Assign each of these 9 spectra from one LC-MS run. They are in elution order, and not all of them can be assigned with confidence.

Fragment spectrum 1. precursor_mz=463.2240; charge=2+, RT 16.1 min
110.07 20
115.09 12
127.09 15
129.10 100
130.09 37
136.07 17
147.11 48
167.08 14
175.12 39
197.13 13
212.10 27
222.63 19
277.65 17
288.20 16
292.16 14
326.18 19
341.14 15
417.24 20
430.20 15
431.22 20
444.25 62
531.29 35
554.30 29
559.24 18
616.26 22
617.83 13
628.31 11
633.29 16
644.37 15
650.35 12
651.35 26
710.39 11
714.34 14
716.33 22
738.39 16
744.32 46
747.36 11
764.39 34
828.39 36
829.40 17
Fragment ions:
147.11,y1
714.34,y5
828.39,y6
212.10,b2
341.14,b3
129.10,y1-H2O
130.09,y1-NH3
650.35,y5-CH4SO
764.39,y6-CH4SO
431.22,precursor-CH4SO^2
136.07,Imm-Y
Candidate sequences:
1) PNEM(+15.99)YKK: 0.98

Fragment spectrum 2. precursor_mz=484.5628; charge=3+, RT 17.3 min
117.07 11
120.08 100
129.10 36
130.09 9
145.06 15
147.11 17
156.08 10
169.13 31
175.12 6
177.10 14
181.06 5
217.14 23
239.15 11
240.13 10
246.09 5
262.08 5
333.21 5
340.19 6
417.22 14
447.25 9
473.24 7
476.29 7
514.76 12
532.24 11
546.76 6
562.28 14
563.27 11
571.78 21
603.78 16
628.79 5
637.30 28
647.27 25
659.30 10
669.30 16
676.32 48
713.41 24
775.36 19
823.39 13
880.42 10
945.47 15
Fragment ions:
175.12,y1
417.22,y3
532.24,y4
647.27,y5
775.36,y6
945.47,y8
473.24,y8^2
546.76,y9^2
603.78,y10^2
669.30,y11^2
514.76,y9-CH4SO^2
571.78,y10-CH4SO^2
637.30,y11-CH4SO^2
217.14,a2
Candidate sequences:
1) IMNM(+15.99)GLKDDNQR selected as M+1: 0.99

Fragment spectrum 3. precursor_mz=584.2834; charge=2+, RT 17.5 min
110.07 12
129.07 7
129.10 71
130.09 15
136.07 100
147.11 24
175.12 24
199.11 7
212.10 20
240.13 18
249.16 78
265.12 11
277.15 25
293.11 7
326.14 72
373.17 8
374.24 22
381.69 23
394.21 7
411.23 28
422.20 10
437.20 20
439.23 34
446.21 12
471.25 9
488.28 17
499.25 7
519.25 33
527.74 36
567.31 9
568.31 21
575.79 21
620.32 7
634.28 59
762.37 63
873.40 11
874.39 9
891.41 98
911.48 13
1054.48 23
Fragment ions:
175.12,y1
519.25,y4
634.28,y5
762.37,y6
381.69,y6^2
891.41,y7
446.21,y7^2
1054.48,y8
527.74,y8^2
277.15,b2
873.40,y7-H2O
874.39,y7-NH3
437.20,y7-H2O^2
373.17,b6-H2O^2
249.16,a2
265.12,internal YE-CO
293.11,internal YE
136.07,Imm-Y
Candidate sequences:
1) LYEKDNTER: 0.99

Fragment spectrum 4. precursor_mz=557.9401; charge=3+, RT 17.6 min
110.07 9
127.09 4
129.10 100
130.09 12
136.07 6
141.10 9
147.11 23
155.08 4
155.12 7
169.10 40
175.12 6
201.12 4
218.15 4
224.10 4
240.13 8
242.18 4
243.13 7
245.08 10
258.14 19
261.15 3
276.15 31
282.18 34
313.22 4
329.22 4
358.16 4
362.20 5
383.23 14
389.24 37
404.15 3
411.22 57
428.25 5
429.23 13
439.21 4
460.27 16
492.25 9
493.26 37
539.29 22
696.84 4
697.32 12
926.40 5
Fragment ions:
147.11,y1
276.15,y2
439.21,y3
926.40,y7
129.10,y1-H2O
130.09,y1-NH3
258.14,y2-H2O
696.84,y11-H2O^2
697.32,y11-NH3^2
136.07,Imm-Y
Candidate sequences:
1) MKQLDKTQEEYEK selected as M+2: 0.80

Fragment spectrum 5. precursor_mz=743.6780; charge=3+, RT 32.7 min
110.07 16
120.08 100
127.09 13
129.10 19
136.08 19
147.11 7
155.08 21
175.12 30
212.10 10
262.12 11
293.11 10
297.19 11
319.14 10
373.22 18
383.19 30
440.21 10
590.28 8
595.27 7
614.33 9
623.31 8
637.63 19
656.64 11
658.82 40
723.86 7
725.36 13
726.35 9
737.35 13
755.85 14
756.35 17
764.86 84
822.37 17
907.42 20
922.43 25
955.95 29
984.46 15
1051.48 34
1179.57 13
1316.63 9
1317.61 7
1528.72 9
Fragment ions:
175.12,y1
373.22,y3
623.31,y5
737.35,y6
922.43,y8
1051.48,y9
1179.57,y10
590.28,y10^2
1316.63,y11
658.82,y11^2
764.86,y13^2
822.37,y14^2
907.42,y16^2
955.95,y17^2
984.46,y18^2
656.64,y18^3
262.12,b3
319.14,b4
755.85,y13-H2O^2
756.35,y13-NH3^2
127.09,internal GP-CO
155.08,internal GP
212.10,internal GPG
383.19,internal PGLD
595.27,internal PGLDPD
110.07,Imm-H
120.08,Imm-F
136.08,Imm-Y
Candidate sequences:
1) GGFGPGLDPDHKEGQNSYPTR: 0.99

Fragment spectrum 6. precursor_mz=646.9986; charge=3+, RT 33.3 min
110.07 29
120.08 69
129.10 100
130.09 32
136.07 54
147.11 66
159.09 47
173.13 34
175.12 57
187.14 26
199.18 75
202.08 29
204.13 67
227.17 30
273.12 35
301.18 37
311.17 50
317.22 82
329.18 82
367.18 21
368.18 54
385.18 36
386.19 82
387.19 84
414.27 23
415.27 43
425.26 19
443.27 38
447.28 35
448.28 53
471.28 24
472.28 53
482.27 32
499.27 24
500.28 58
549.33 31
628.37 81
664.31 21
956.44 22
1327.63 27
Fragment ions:
147.11,y1
956.44,y9
664.31,y13^2
227.17,b2
129.10,y1-H2O
130.09,y1-NH3
199.18,a2
110.07,Imm-H
Candidate sequences:
1) ILNSAISNAVN(+0.98)NHGLDASK: 0.35
2) ILNSAISNAVNN(+0.98)HGLDASK: 0.20
The peaks do not settle the modification site.

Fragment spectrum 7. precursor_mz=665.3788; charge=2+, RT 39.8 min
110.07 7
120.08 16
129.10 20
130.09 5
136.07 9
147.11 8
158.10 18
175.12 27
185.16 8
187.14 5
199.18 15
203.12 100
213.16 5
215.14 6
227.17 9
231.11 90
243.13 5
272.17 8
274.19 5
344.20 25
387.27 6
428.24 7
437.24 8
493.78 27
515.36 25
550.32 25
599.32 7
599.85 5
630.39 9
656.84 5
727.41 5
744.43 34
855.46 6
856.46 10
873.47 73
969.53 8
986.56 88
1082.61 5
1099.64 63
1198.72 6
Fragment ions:
175.12,y1
274.19,y2
387.27,y3
515.36,y4
630.39,y5
744.43,y6
873.47,y7
437.24,y7^2
986.56,y8
493.78,y8^2
1099.64,y9
550.32,y9^2
1198.72,y10
231.11,b2
344.20,b3
727.41,y6-NH3
855.46,y7-H2O
856.46,y7-NH3
428.24,y7-H2O^2
969.53,y8-NH3
1082.61,y9-NH3
203.12,a2
185.16,internal VI-CO
199.18,internal IL-CO
213.16,internal VI
215.14,internal LE-CO
227.17,internal IL
243.13,internal LE
Candidate sequences:
1) MVILENDKLVR: 0.99

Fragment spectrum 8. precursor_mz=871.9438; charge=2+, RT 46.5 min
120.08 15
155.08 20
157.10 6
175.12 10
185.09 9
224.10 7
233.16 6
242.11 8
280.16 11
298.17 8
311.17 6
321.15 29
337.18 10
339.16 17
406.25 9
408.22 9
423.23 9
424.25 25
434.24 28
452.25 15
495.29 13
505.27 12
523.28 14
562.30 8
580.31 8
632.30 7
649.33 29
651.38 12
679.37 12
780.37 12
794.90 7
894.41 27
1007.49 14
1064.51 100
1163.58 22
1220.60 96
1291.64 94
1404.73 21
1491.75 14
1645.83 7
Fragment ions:
175.12,y1
423.23,y3
649.33,y5
780.37,y6
894.41,y7
1007.49,y8
1064.51,y9
1163.58,y10
1220.60,y11
1291.64,y12
1404.73,y13
1491.75,y14
794.90,y15^2
1645.83,y16
155.08,b2
339.16,b4
452.25,b5
523.28,b6
580.31,b7
679.37,b8
632.30,y5-NH3
321.15,b4-H2O
434.24,b5-H2O
505.27,b6-H2O
562.30,b7-H2O
311.17,a4
424.25,a5
495.29,a6
651.38,a8
157.10,internal GV
185.09,internal PS
224.10,internal GPS-H2O
242.11,internal GPS
280.16,internal PSL-H2O
298.17,internal PSL
120.08,Imm-F
Candidate sequences:
1) PGPSLAGVGINMPEFTR: 0.99

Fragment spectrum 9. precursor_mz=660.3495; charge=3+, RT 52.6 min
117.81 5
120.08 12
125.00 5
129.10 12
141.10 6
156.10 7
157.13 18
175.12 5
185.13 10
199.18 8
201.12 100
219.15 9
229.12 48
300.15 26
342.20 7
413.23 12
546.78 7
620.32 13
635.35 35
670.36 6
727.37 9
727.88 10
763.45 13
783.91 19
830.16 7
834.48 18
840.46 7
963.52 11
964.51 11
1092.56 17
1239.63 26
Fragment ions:
175.12,y1
635.35,y5
763.45,y6
834.48,y7
963.52,y8
1092.56,y9
546.78,y9^2
1239.63,y10
620.32,y10^2
727.37,y12^2
783.91,y13^2
840.46,y14^2
229.12,b2
300.15,b3
413.23,b4
201.12,a2
157.13,internal IA-CO
185.13,internal IA
342.20,internal ILD
120.08,Imm-F
Candidate sequences:
1) DIAILDVFEEAKPIYSR: 0.99

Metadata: The proteins had been digested by trypsin. Spectra were acquired by HCD fragmentation; the instrument was Orbitrap Exploris 480.